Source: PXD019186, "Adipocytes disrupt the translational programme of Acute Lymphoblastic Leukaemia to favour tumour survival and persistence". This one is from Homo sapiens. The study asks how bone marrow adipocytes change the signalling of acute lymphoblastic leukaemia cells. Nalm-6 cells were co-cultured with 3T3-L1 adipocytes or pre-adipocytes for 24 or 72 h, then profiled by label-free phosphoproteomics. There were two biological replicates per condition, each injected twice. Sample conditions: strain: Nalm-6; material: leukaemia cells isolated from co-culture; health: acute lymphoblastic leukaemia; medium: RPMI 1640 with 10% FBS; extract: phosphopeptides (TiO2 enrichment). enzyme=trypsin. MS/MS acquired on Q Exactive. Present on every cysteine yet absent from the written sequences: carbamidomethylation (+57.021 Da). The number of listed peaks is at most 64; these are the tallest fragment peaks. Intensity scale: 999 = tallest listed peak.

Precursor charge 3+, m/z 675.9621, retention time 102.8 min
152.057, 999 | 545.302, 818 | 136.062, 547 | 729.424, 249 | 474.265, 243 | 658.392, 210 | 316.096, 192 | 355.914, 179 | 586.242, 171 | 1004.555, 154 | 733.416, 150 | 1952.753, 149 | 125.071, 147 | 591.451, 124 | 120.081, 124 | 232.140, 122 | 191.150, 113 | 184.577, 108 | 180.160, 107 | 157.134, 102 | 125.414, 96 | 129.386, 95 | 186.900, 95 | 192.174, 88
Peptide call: S[Phospho]MDELNHDFQALALEGR 90%
Theoretical neutral mass: 2024.8663 Da
Mass error: -0.9 ppm
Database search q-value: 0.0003
From protein: Pumilio homolog 1 (PUM1, Q14671)
Protein positions: 124-140
Organism: Homo sapiens
Observed mass: 2024.864 Da
Order not shown by the fragments: S1-D8, F9-Q10, L14-E15, G16-R17
Assigned peaks: 120.081 [F immonium], 232.140 [y2+], 316.096 [b3-H3PO4+], 474.265 [y4+], 545.302 [y5+], 658.392 [y6+], 729.424 [y7+], 1004.555 [y9+]